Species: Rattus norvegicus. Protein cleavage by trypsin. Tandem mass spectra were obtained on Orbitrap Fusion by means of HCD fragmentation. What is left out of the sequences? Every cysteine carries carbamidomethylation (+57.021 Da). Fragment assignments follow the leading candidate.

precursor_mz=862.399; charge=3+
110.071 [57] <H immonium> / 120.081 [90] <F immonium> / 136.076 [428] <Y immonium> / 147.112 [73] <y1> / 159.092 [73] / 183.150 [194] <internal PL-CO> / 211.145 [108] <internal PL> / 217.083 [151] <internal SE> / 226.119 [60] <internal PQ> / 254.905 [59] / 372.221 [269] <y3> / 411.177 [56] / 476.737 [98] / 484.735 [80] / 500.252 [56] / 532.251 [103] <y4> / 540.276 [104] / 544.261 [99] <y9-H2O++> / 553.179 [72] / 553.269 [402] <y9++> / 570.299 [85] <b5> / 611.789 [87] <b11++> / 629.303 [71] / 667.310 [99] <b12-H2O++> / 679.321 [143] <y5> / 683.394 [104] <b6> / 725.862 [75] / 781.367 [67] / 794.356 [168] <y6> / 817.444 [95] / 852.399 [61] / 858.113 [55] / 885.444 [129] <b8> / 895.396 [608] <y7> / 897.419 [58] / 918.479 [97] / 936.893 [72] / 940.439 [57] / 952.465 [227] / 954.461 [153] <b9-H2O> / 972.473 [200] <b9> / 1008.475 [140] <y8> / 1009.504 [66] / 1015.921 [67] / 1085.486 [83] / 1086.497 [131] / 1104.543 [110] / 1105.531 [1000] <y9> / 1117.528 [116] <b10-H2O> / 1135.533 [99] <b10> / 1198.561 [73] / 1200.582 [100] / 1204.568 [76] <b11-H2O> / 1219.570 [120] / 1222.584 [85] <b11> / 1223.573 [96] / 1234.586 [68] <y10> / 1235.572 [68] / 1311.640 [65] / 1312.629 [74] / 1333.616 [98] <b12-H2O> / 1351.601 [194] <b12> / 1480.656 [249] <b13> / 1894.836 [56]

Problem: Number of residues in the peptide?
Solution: 22 residues.

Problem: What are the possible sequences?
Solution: VSVFHLSDSYSEEPLTDFCPQK
Match probability: 99%

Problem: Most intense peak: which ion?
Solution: The peak at m/z 1105.531 is assigned to y9, which represents the last 9 residues (PLTDFCPQK), charge 1+.